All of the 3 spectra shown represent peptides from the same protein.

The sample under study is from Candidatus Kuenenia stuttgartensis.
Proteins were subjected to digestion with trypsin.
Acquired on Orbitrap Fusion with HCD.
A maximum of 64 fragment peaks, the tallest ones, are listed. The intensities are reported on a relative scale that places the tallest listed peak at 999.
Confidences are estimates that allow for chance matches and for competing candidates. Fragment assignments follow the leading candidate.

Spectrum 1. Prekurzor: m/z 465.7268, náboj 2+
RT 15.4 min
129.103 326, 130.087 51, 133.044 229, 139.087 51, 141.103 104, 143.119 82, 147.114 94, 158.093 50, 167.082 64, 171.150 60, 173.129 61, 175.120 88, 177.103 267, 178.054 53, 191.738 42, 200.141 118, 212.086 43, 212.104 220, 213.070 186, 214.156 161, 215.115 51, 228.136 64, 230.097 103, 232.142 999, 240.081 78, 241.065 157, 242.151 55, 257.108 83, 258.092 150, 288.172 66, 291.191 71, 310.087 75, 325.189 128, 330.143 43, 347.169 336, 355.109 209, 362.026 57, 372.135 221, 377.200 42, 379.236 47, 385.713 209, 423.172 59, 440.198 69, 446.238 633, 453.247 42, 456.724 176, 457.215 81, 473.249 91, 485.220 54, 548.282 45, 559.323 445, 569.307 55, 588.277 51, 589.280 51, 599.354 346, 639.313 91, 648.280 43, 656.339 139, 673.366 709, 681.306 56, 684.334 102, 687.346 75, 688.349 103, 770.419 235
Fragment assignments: 133.044 -> a1 | 158.093 -> y1-NH3 | 175.120 -> y1 | 200.141 -> NI-CO internal | 212.104 -> PN internal | 215.115 -> y2-NH3 | 228.136 -> NI internal | 230.097 -> a2 | 232.142 -> y2 | 240.081 -> b2-H2O | 258.092 -> b2 | 325.189 -> PNI internal | 330.143 -> y3-NH3 | 347.169 -> y3 | 355.109 -> b3-NH3 | 372.135 -> b3 | 377.200 -> y7-NH3^2+ | 385.713 -> y7^2+ | 446.238 -> y4 | 456.724 -> prec-H2O^2+ | 457.215 -> prec-NH3^2+ | 485.220 -> b4 | 559.323 -> y5 | 656.339 -> y6-NH3 | 673.366 -> y6 | 681.306 -> b6-H2O | 770.419 -> y7
Peptide: C[Carbamidomethyl]PNIVDGR, secure, 99%

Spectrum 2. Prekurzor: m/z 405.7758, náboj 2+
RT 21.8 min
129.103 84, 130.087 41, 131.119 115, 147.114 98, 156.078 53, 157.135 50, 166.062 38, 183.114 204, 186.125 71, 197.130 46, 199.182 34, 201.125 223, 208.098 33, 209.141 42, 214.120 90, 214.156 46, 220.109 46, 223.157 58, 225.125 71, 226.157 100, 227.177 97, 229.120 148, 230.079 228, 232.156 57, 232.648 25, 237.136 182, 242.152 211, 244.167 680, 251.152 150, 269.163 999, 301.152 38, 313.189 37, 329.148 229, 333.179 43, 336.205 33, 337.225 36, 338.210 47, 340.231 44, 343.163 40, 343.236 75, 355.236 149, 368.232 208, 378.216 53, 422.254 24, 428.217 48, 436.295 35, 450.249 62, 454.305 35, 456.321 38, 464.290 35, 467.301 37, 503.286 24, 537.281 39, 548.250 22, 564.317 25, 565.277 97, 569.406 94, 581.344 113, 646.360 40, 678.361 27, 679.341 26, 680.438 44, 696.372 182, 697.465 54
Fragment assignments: 129.103 -> y1-H2O | 130.087 -> y1-NH3 | 147.114 -> y1 | 214.156 -> a2 | 225.125 -> b2-NH3 | 226.157 -> y2-H2O | 242.152 -> b2 | 244.167 -> y2 | 337.225 -> b3-H2O | 338.210 -> b3-NH3 | 343.236 -> y3 | 355.236 -> b3 | 454.305 -> QILV internal | 456.321 -> y4 | 569.406 -> y5 | 680.438 -> y6-NH3 | 697.465 -> y6
Peptide: IQILVPK, secure, 99%

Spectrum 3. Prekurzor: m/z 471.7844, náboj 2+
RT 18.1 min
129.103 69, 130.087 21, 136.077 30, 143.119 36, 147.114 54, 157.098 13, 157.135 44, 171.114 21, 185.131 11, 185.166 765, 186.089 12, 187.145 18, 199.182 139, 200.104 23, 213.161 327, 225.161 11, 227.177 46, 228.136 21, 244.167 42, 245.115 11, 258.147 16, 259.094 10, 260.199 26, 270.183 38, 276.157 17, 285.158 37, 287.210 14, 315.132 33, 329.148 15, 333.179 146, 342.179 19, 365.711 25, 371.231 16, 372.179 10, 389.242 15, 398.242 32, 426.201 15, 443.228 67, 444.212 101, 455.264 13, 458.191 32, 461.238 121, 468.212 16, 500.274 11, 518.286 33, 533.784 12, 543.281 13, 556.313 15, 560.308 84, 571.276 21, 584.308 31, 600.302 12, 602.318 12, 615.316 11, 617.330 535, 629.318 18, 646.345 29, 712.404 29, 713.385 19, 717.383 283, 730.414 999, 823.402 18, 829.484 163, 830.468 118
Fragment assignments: 129.103 -> y1-H2O | 130.087 -> y1-NH3 | 143.119 -> IG-CO internal | 147.114 -> y1 | 157.098 -> GV internal | 171.114 -> IG internal | 185.166 -> a2 | 186.089 -> QG internal | 213.161 -> b2 | 228.136 -> VQ internal | 258.147 -> y2-H2O | 270.183 -> VIG internal | 276.157 -> y2 | 285.158 -> GVQ internal | 315.132 -> QGE internal | 333.179 -> y3 | 342.179 -> GVQG internal | 365.711 -> y7^2+ | 398.242 -> IGVQ internal | 443.228 -> y4-H2O | 444.212 -> y4-NH3 | 461.238 -> y4 | 543.281 -> y5-NH3 | 560.308 -> y5 | 600.302 -> y6-NH3 | 617.330 -> y6 | 712.404 -> y7-H2O | 713.385 -> y7-NH3 | 730.414 -> y7 | 829.484 -> y8
Peptide: IVIGVQGEK, secure, 99%

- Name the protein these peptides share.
  UDP-glucose 6-dehydrogenase (tuaD, Q1Q302, Kuenenia stuttgartiensis).

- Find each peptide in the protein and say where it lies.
  IVIGVQGEK (168-176), IQILVPK (303-309), CPNIVDGR (405-412).

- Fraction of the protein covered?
  A total of 24 of 432 residues (6%).